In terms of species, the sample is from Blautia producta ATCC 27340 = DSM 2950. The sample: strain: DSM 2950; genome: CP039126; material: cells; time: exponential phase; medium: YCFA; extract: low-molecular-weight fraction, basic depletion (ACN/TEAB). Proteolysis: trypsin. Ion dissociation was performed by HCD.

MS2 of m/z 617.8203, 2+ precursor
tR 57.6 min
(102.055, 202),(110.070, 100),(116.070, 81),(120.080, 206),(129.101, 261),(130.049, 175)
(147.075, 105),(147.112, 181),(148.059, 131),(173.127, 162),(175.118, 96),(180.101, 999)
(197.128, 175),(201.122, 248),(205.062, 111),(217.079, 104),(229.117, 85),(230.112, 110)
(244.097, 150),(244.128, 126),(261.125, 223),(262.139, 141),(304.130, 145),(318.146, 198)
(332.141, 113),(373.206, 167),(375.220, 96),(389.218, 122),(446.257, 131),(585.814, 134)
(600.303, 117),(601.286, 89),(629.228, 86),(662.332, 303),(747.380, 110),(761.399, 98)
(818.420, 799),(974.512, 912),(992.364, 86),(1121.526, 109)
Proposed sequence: IM[+15.9949]GVGVSEALDK (confidence 0.99)
Error: -1.2 ppm; Matched intensity: 59%; Backbone bonds with an ion: 9 of 11
Interpreted peaks: y1 +K 147.112, y2 +D 262.139, y3 +L 375.220, y4 +A 446.257, y6 +SE 662.332, y7 +V 761.399, y8 +G 818.420, y10 +GV 974.512, b2 +IM[+15.9949] 261.125, b3 +G 318.146, y1-H2O 129.101, y2-H2O 244.128, b2-CH4SO 197.128, parent-CH4SO^2 585.814, internal LD-CO 201.122, internal M[+15.9949]G 205.062, internal SE 217.079, internal LD 229.117, internal M[+15.9949]GV 304.130, imm E 102.055